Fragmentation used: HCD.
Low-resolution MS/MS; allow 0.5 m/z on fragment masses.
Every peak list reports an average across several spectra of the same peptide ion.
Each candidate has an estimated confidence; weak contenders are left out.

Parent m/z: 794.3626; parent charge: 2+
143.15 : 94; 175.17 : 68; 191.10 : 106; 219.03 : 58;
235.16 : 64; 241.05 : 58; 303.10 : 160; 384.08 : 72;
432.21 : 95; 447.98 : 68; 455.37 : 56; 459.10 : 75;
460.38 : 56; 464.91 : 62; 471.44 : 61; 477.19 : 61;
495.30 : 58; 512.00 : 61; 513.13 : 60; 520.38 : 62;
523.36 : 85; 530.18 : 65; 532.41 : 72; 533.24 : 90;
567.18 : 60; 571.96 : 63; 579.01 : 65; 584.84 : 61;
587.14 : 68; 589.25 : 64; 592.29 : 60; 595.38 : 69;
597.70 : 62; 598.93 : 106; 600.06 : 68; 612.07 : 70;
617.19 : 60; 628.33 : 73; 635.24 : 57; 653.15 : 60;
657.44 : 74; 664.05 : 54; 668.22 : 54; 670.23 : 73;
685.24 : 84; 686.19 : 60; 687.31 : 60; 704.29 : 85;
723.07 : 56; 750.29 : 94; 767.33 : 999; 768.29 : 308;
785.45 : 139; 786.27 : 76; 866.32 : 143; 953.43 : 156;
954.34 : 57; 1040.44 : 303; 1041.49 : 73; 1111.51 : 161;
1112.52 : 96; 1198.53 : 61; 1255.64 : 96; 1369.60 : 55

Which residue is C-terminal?
Arginine, symbol R.

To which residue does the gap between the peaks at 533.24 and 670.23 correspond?
Subtraction gives 136.99, which matches the residue mass of histidine (H) (137.06).

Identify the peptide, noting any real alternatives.
SMNGSASSVPHTEQR
How sure: 99%

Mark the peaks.
767.33 is y6; 768.29 is y6 M+1; 1040.44 is y9; 1111.51 is y10; 303.10 is y2; 953.43 is y8; 866.32 is y7; 785.45 is precursor-H2O(2+); 191.10 is a2; 1112.52 is y10 M+1; 1255.64 is y12; 432.21 is y3; 750.29 is y6-NH3; 533.24 is y4; 704.29 is b8-H2O; 685.24 is y13(2+); 459.10 is b5-H2O; 628.33 is y12(2+); 670.23 is y5; 1041.49 is y9 M+1; 175.17 is y1; 530.18 is b6-H2O; 1198.53 is y11; 617.19 is b7-H2O; 219.03 is b2; 954.34 is y8 M+1; 635.24 is b7; 1369.60 is y13

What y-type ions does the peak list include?
y1, y2, y3, y4, y5, y6, y7, y8, y9, y10, y11, y12 and y13.

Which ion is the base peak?
The ion at m/z 767.33 is y6, corresponding to the last 6 residues (PHTEQR), charge 1+.

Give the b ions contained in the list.
b2 and b7.

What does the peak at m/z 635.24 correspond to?
m/z: 635.24 | Ion: b7 | Description: the first 7 residues (SMNGSAS), charge 1+